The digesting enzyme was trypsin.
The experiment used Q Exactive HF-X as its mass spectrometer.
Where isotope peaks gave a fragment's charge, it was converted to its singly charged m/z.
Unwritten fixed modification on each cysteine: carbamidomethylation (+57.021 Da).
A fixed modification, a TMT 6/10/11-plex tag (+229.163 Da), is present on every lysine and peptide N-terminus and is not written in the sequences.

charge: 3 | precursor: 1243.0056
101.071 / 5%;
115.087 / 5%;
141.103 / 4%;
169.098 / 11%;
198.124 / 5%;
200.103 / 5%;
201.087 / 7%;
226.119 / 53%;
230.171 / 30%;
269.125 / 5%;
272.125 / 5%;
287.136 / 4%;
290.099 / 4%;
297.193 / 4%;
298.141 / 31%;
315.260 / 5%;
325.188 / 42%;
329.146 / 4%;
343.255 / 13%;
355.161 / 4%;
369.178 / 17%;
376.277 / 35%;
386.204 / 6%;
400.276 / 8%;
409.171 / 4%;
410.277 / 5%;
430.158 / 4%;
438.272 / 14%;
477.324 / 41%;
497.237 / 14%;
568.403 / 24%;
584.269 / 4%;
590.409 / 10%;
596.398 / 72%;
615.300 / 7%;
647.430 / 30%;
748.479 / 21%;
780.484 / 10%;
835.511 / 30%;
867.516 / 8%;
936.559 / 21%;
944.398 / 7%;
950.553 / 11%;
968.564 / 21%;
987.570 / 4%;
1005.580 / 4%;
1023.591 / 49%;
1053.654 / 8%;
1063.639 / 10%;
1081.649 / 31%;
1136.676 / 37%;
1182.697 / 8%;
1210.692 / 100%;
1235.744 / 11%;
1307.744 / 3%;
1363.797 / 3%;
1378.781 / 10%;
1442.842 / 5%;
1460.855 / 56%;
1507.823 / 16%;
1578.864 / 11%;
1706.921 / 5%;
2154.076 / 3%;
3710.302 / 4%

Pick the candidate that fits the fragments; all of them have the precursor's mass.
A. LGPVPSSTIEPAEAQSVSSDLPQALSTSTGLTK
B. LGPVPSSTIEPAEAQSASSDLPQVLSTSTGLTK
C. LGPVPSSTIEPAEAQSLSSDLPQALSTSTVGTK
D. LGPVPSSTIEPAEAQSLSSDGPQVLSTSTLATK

Select B (LGPVPSSTIEPAEAQSASSDLPQVLSTSTGLTK).

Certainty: 0.99
Peak identities:
101.071  imm(Q)
141.103  int(PA-CO)
169.098  int(PA)
198.124  int(PQ-CO)
200.103  int(AQ)
201.087  int(AE)
226.119  int(PQ)
230.171  tag ion
269.125  int(AQS-H2O)
272.125  int(PSS)
287.136  int(AQS)
290.099  int(SSD)
298.141  int(EPA)
315.260  a1
325.188  int(PQV)
329.146  int(EAQ)
343.255  b1
369.178  int(PAEA)
376.277  y1
400.276  b2
438.272  int(LPQV)
477.324  y2
497.237  int(PAEAQ)
568.403  a4
584.269  int(PAEAQS)
590.409  y3
596.398  b4
615.300  int(PSSTIE)
647.430  y4
748.479  y5
780.484  b6
835.511  y6
867.516  b7
936.559  y7
950.553  b8-H2O
968.564  b8
1005.580  y8-H2O
1023.591  y8
1053.654  a9
1063.639  b9-H2O
1081.649  b9
1136.676  y9
1182.697  a10
1210.692  b10
1235.744  y10
1307.744  b11
1363.797  y11
1378.781  b12
1442.842  y12-H2O
1460.855  y12
1507.823  b13
1578.864  b14
1706.921  b15
2154.076  b20